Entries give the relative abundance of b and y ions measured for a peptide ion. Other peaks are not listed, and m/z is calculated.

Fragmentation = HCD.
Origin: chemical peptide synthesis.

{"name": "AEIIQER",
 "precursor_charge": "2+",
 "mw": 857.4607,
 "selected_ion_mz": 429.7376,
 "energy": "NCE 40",
 "peak_mz": [175.119,201.087,273.156,304.162,314.171,432.220,545.304,658.388,787.431],
 "abundance": [55,67,1,17,4,66,100,81,7],
 "ion": ["y1","b2","y4(2+)","y2","b3","y3","y4","y5","y6"]}

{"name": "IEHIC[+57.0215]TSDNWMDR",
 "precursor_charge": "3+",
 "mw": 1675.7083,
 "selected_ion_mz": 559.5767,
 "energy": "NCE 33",
 "peak_mz": [175.119,211.097,243.134,290.146,304.136,327.157,361.158,377.681,380.193,421.186,478.711,493.277,535.732,607.266,628.772,653.308,717.798,721.309,754.355,836.336,841.387,923.368,956.414,1024.415,1070.457,1256.536],
 "abundance": [43,1,8,31,3,3,1,2,58,100,1,21,1,47,1,12,1,25,6,19,2,8,9,1,12,1],
 "ion": ["y1","y3(2+)","b2","y2","y4(2+)","b5(2+)","y5(2+)","b6(2+)","b3","y3","b8(2+)","b4","b9(2+)","y4","b10(2+)","b5","y11(2+)","y5","b6","y6","b7","y7","b8","y8","b9","b10"]}

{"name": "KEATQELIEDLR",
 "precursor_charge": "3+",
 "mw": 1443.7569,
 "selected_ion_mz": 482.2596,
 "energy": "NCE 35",
 "peak_mz": [175.119,258.145,279.648,288.203,323.182,329.182,344.169,403.230,430.230,532.273,558.288,645.357,687.331,758.441,800.415,887.483,913.499],
 "abundance": [18,3,2,100,4,5,4,20,6,68,15,76,48,15,19,6,1],
 "ion": ["y1","b2","b5(2+)","y2","y5(2+)","b3","b6(2+)","y3","b4","y4","b5","y5","b6","y6","b7","y7","b8"]}

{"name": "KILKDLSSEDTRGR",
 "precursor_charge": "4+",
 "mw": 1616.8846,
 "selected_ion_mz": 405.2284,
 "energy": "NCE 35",
 "peak_mz": [175.119,194.624,232.140,242.186,245.148,299.700,302.662,355.270,367.183,410.699,421.881,454.215,459.576,483.365,489.289,497.270,510.757,568.271,598.392,604.316,632.318,688.860,798.508,820.391,907.423],
 "abundance": [4,1,7,6,100,1,6,2,4,23,4,56,3,1,3,1,29,31,1,1,18,6,1,1,1],
 "ion": ["y1","y3(2+)","y2","b2","y4(2+)","b5(2+)","y5(2+)","b3","y6(2+)","y7(2+)","y11(3+)","y8(2+)","y12(3+)","b4","y4","y13(3+)","y9(2+)","y10(2+)","b5","y5","y11(2+)","y12(2+)","b7","y7","y8"]}

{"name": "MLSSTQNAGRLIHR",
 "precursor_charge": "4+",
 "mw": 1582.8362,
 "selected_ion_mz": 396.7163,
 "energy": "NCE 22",
 "peak_mz": [175.119,245.132,312.178,312.854,332.164,355.541,376.238,389.223,411.756,418.234,447.244,468.778,484.939,520.244,532.807,580.298,583.331,626.847,648.302,670.363],
 "abundance": [8,13,2,2,4,1,23,7,29,4,8,100,5,4,24,6,19,16,2,13],
 "ion": ["y1","b2","y2","y8(3+)","b3","y9(3+)","y6(2+)","y10(3+)","y7(2+)","y11(3+)","y12(3+)","y8(2+)","y13(3+)","b5","y9(2+)","b11(2+)","y10(2+)","y11(2+)","b6","y12(2+)"]}

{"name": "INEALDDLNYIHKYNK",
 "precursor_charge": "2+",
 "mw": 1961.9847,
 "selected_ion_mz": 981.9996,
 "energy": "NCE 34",
 "peak_mz": [147.113,228.134,261.156,357.177,424.219,428.214,552.314,689.373,802.457,803.915,884.436,965.520,1079.563,1192.647,1422.701,1535.785,1606.822],
 "abundance": [14,98,46,96,76,67,87,100,49,27,29,34,37,33,70,58,31],
 "ion": ["y1","b2","y2","b3","y3","b4","y4","y5","y6","y13(2+)","b8","y7","y8","y9","y11","y12","y13"]}

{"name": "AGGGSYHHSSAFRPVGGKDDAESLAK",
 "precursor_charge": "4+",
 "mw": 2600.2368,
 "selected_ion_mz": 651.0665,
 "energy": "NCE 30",
 "peak_mz": [129.066,147.113,186.087,218.150,418.266,585.289,612.315,618.346,623.631,630.263,658.001,661.973,703.687,733.373,758.042,787.052,795.372,806.060,813.382,819.051,825.067,844.074,848.400,874.452,877.430,917.968,986.498,1192.554],
 "abundance": [23,14,7,11,9,13,2,11,9,3,11,4,13,13,10,8,10,18,11,13,77,100,11,8,11,14,14,3],
 "ion": ["b2","y1","b3","y2","y4","b18(3+)","y18(3+)","y6","b19(3+)","b7","y19(3+)","b20(3+)","y20(3+)","y7","y21(3+)","y22(3+)","b24(3+)","y23(3+)","b17(2+)","b25(3+)","y24(3+)","y25(3+)","y8","y17(2+)","b18(2+)","y18(2+)","y19(2+)","b24(2+)"]}

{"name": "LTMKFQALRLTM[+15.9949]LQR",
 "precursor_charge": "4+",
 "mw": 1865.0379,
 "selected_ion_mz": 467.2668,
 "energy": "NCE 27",
 "peak_mz": [175.119,215.139,416.262,467.265,467.269,507.629,523.811,551.309,559.329,584.992,623.358,696.893,760.940,777.429,820.439,826.460],
 "abundance": [4,11,1,36,36,27,5,46,18,100,22,73,37,2,4,1],
 "ion": ["y1","b2","y3","b8(2+)","y7(2+)","y12(3+)","y8(2+)","y13(3+)","y9(2+)","y14(3+)","y10(2+)","y11(2+)","y12(2+)","y6","b7","y13(2+)"]}

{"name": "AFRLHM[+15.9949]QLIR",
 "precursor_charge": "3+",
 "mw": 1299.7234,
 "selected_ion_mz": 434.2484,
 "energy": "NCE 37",
 "peak_mz": [175.119,219.113,288.203,313.182,375.214,386.700,401.287,450.729,488.298,529.346,625.357,676.381],
 "abundance": [100,10,46,48,91,9,84,3,21,85,65,7],
 "ion": ["y1","b2","y2","b5(2+)","b3","b6(2+)","y3","b7(2+)","b4","y4","b5","y5"]}

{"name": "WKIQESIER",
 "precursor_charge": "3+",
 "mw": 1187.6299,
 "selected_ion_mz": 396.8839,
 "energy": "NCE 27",
 "peak_mz": [158.094,175.119,209.126,214.636,252.642,278.666,304.162,315.182,343.187,381.193,386.703,417.246,428.266,437.735,501.783,504.278,556.324,633.320,685.367,761.379,772.399,874.463],
 "abundance": [3,33,6,1,5,1,72,4,1,3,1,65,6,2,100,98,3,43,2,41,2,15],
 "ion": ["b2(2+)","y1","y3(2+)","b3(2+)","y4(2+)","b4(2+)","y2","b2","b5(2+)","y6(2+)","b6(2+)","y3","b3","y7(2+)","y8(2+)","y4","b4","y5","b5","y6","b6","y7"]}